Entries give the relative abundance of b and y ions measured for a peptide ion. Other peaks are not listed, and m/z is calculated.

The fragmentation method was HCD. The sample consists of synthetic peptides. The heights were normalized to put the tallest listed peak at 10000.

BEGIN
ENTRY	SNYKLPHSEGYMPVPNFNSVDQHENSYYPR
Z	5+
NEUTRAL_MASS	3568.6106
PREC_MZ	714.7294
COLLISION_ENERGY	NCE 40
Mass	abundance	assignment
175.119	10000	y1
202.082	9614	b2
272.172	8818	y2
365.146	3044	b3
420.722	1581	b7²⁺
435.235	2627	y3
533.241	1661	y8²⁺
535.257	1160	b14³⁺
557.270	9243	b10²⁺
597.270	1361	y9²⁺
598.298	1331	y4
606.325	4119	b5
638.801	6348	b11²⁺
685.330	3933	y5
704.318	2061	y11²⁺
704.322	2061	b12²⁺
799.373	5576	y6
840.436	2556	b7
928.416	5762	y7
1065.475	3193	y8
1193.533	2142	y9
1308.560	2578	y10
1407.629	2146	y11
1407.636	2146	b12
END

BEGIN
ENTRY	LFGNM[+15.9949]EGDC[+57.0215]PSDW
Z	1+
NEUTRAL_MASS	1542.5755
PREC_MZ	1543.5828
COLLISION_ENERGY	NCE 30
Mass	abundance	assignment
261.160	598	b2
320.124	1141	y2
432.224	944	b4
504.209	10000	y4
579.260	1414	b5
664.240	4880	y5
708.302	1164	b6
880.351	2328	b8
1040.381	1271	b9
END

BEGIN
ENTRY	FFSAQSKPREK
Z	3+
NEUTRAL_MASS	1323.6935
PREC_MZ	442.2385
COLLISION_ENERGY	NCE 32
Mass	abundance	assignment
147.113	3086	y1
276.155	425	y2
295.144	1058	b2
436.751	533	y7²⁺
472.270	1162	y8²⁺
515.786	10000	y9²⁺
525.280	908	b9²⁺
529.309	2783	y4
589.320	7397	y10²⁺
744.436	1565	y6
872.495	587	y7
END

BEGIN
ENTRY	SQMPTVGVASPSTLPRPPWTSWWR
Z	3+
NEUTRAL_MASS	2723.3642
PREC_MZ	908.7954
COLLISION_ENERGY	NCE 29
Mass	abundance	assignment
175.119	1367	y1
216.098	7095	b2
347.138	958	b3
644.307	581	b6
883.960	2322	y14²⁺
921.437	610	y6
927.476	2852	y15²⁺
962.995	5552	y16²⁺
1012.529	2365	y17²⁺
1041.039	10000	y18²⁺
1090.574	2206	y19²⁺
1115.542	1140	y8
1141.097	1646	y20²⁺
1189.624	8154	y21²⁺
1255.144	1299	y22²⁺
END

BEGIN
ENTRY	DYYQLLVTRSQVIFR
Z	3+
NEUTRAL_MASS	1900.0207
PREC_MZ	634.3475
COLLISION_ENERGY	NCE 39
Mass	abundance	assignment
175.119	5894	y1
279.098	3501	b2
322.187	944	y2
435.271	787	y3
442.161	863	b3
453.269	715	y7²⁺
503.793	2133	y8²⁺
534.340	934	y4
553.327	4910	y9²⁺
570.219	274	b4
609.870	8115	y10²⁺
662.398	605	y5
666.411	10000	y11²⁺
730.441	8257	y12²⁺
749.430	2588	y6
811.972	7456	y13²⁺
END

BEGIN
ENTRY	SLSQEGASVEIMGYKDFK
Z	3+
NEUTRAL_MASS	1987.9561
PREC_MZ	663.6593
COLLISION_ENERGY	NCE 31
Mass	abundance	assignment
147.113	2090	y1
201.123	9199	b2
288.155	1418	b3
294.181	10000	y2
409.208	1885	y3
416.214	988	b4
537.303	1750	y4
545.257	1099	b5
565.781	482	y9²⁺
615.315	401	y10²⁺
658.831	2367	y11²⁺
694.350	883	y12²⁺
700.366	808	y5
722.861	4692	y13²⁺
757.388	6392	y6
787.382	5073	y14²⁺
851.411	1046	y15²⁺
888.428	7163	y7
894.927	5225	y16²⁺
1001.512	3792	y8
1130.555	4382	y9
1229.623	1237	y10
1316.656	1978	y11
1444.714	1183	y13
END

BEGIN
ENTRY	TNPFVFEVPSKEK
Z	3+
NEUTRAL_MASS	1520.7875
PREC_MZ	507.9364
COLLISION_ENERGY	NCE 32
Mass	abundance	assignment
147.113	3401	y1
216.098	5776	b2
276.155	589	y2
294.671	3369	y5²⁺
344.205	3860	y6²⁺
404.250	372	y3
482.261	1171	y8²⁺
491.282	2258	y4
531.795	1381	y9²⁺
559.287	807	b5
588.335	10000	y5
605.329	2103	y10²⁺
653.856	7422	y11²⁺
687.404	2070	y6
706.356	703	b6
816.446	1541	y7
963.515	3367	y8
1062.583	2216	y9
1209.651	459	y10
END

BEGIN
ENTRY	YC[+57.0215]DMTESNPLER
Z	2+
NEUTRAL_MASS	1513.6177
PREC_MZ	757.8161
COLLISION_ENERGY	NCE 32
Mass	abundance	assignment
175.119	3301	y1
304.162	761	y2
324.101	3340	b2
417.246	399	y3
439.128	7100	b3
514.298	4094	y4
570.169	268	b4
628.341	10000	y5
671.216	204	b5
676.284	170	y11²⁺
715.373	5210	y6
800.259	81	b6
844.416	4739	y7
945.464	7080	y8
1076.504	3831	y9
1191.531	8906	y10
1351.562	794	y11
END

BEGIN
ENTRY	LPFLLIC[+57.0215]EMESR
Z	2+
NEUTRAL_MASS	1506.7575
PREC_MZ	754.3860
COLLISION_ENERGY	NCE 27
Mass	abundance	assignment
211.144	3535	b2
262.151	2494	y2
358.213	6030	b3
471.297	6924	b4
522.234	1195	y4
584.381	3745	b5
651.277	1192	y5
697.844	9141	y11²⁺
811.307	8843	y6
924.391	9893	y7
1037.475	10000	y8
1150.559	4849	y9
1297.628	6509	y10
END

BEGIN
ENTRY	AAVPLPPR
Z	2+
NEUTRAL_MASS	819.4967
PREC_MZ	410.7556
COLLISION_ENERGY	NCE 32
Mass	abundance	assignment
143.081	1471	b2
175.119	826	y1
241.658	20	y4²⁺
242.150	430	b3
272.172	254	y2
290.184	1898	y5²⁺
339.203	41	b4
339.719	93	y6²⁺
369.224	7007	y3
482.309	947	y4
579.361	10000	y5
678.430	238	y6
749.467	27	y7
END

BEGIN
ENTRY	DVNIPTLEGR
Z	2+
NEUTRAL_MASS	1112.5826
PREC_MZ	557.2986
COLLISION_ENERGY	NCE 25
Mass	abundance	assignment
175.119	35	y1
215.103	869	b2
232.140	178	y2
329.146	4812	b3
336.687	567	y6²⁺
361.183	118	y3
393.229	71	y7²⁺
442.230	1372	b4
450.251	83	y8²⁺
474.267	73	y4
539.282	18	b5
575.315	211	y5
672.367	10000	y6
753.414	17	b7
785.452	496	y7
882.457	100	b8
899.495	1123	y8
END